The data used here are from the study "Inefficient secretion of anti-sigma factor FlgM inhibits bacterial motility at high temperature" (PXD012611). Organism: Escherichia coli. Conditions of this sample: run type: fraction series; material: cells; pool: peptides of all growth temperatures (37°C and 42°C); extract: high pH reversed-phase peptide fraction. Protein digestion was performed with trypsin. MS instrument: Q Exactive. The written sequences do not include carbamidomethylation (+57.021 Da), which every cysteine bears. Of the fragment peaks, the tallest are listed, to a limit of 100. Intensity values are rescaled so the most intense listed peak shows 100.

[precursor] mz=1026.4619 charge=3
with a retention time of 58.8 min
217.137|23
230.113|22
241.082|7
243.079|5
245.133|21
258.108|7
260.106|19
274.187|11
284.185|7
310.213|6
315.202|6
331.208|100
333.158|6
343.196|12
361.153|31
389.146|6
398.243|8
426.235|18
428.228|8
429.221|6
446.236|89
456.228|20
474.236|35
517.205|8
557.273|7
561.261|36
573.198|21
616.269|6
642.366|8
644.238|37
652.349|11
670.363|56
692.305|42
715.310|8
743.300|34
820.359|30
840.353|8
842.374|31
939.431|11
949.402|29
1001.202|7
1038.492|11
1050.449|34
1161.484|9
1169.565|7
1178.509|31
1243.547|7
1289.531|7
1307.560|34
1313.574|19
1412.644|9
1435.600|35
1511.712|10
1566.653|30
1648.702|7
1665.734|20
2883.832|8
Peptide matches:
1. IMTGAPVPEGCEAVVMQEQTEQMDN(deam)GVR | 99%
Chemical formula: C125H205N35O47S4 | Calculated monoisotopic mass: 3076.3610 Da | Precursor error: +0.9 ppm | Matched intensity: 80% | Cleavages seen: 17 of 27 | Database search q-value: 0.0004 | From protein: Molybdopterin molybdenumtransferase (moeA, P12281) | Residues the ladder does not order: I1-M2, T3-A5, P6-V7, P8-A13, V27-R28
Assignments: {"217.137": "a2", "230.113": "int(QT)", "245.133": "b2", "258.108": "int(QE)", "260.106": "int(MQ)", "274.187": "y2", "331.208": "y3", "361.153": "int(MTGA)", "389.146": "int(MQE)", "446.236": "y4", "456.228": "b5-H2O", "474.236": "b5", "517.205": "int(MQEQ)", "561.261": "y5", "573.198": "int(PEGCE)", "642.366": "a7", "644.238": "int(PEGCEA)", "652.349": "b7-H2O", "670.363": "b7", "692.305": "y6", "820.359": "y7", "949.402": "y8", "1050.449": "y9", "1161.484": "y10-NH3", "1178.509": "y10", "1289.531": "y11-H2O", "1307.560": "y11", "1313.574": "b13", "1412.644": "b14", "1435.600": "y12", "1511.712": "b15", "1566.653": "y13", "1648.702": "y14-NH3", "1665.734": "y14"}